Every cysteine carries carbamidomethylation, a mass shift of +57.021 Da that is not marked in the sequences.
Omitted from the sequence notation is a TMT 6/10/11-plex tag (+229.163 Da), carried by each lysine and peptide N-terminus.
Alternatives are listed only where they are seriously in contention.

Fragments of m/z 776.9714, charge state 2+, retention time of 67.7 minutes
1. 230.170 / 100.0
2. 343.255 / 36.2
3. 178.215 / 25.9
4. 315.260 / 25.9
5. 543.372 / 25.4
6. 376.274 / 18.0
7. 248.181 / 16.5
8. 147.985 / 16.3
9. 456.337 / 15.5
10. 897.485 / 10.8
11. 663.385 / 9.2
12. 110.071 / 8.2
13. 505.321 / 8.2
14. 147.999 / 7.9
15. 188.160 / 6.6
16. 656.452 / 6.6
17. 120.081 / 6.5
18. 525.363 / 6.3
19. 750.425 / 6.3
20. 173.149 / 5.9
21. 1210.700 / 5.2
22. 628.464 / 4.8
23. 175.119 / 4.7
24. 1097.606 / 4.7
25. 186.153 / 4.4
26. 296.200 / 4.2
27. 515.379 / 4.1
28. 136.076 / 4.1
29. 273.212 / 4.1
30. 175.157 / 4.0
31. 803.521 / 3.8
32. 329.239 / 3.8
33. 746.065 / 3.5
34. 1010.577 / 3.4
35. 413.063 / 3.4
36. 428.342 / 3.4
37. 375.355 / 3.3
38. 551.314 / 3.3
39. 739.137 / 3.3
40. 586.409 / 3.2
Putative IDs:
1. IISIFSGTEK - high
Mods: only the fixed ones
Molecular formula: C66[13C]8H123N13[15N]2O20
Theoretical neutral mass: 1551.9278 Da
Explained intensity: 69%
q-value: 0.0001
Protein's organism: Mus musculus
Measured neutral mass: 1551.928 Da
Interpreted peaks: 230.170 whole tag | 343.255 b1 | 315.260 a1 | 543.372 b3 | 376.274 y1 | 456.337 b2 | 897.485 y6 | 663.385 y4 | 505.321 y2 | 656.452 b4 | 120.081 imm F | 525.363 b3-H2O | 750.425 y5 | 1210.700 y9 | 628.464 a4 | 1097.606 y8 | 515.379 a3 | 803.521 b5 | 1010.577 y7 | 428.342 a2

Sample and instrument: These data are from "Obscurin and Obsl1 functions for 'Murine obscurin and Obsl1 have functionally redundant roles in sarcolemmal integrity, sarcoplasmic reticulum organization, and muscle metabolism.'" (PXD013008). The sample was obtained from Mus musculus. Experimental condition: run type: fraction series; material: soleus muscle. The enzyme used for digestion was trypsin. Fragmentation was carried out by HCD, with LTQ Orbitrap Elite as the instrument.